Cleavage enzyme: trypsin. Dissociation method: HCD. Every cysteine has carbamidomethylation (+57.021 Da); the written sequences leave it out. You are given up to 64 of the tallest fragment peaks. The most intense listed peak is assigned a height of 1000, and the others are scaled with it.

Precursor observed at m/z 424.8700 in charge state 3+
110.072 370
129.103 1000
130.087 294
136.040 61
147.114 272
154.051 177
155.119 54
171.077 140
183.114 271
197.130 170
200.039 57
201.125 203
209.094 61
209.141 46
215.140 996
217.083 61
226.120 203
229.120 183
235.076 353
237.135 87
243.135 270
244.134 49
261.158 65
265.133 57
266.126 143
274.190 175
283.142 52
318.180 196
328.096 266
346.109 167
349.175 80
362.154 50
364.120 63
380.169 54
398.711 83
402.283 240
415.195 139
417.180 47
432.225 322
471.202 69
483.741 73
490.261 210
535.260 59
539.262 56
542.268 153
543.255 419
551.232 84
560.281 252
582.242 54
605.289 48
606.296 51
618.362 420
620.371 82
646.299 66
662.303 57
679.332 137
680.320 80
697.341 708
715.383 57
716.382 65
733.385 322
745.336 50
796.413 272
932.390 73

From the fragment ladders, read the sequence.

For the precursor at m/z 424.8700 in charge state 3+, the neutral mass is 1271.588 Da.

Beginning at water plus a proton (19.018), read the y ions from the C-terminus:
y1 147.114: +128.096 = K
y2 261.158: +114.044 = N
y3 318.180: +57.022 = G
y4 432.225: +114.045 = N
y5 560.281: +128.056 = Q
y6 697.341: +137.060 = H
y7 796.413: +99.072 = V
Delta mass, final y ion to intact peptide (MH+): 476.18 = an open gap

From these steps alone: <gap 476.18>VHQNGNK.

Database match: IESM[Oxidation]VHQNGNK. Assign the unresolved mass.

- IESM[Oxidation]: calculated 476.194, observed 476.18
The whole peptide comes to 1271.593 Da, against 1271.588 measured.

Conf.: probable, 90%
Assigned peaks: [(110.072, "imm H"), (129.103, "y1-H2O"), (130.087, "y1-NH3"), (147.114, "y1"), (209.141, "internal VH-CO"), (215.140, "a2"), (217.083, "internal ES"), (235.076, "internal SM[Oxidation]"), (237.135, "internal VH"), (243.135, "b2"), (244.134, "y2-NH3"), (261.158, "y2"), (266.126, "internal HQ"), (318.180, "y3"), (346.109, "internal ESM[Oxidation]-H2O"), (349.175, "y6++"), (364.120, "internal ESM[Oxidation]"), (380.169, "internal HQN"), (398.711, "y7++"), (415.195, "y4-NH3"), (432.225, "y4"), (471.202, "internal SM[Oxidation]VH"), (543.255, "y5-NH3"), (560.281, "y5"), (680.320, "y6-NH3"), (697.341, "y6"), (796.413, "y7")]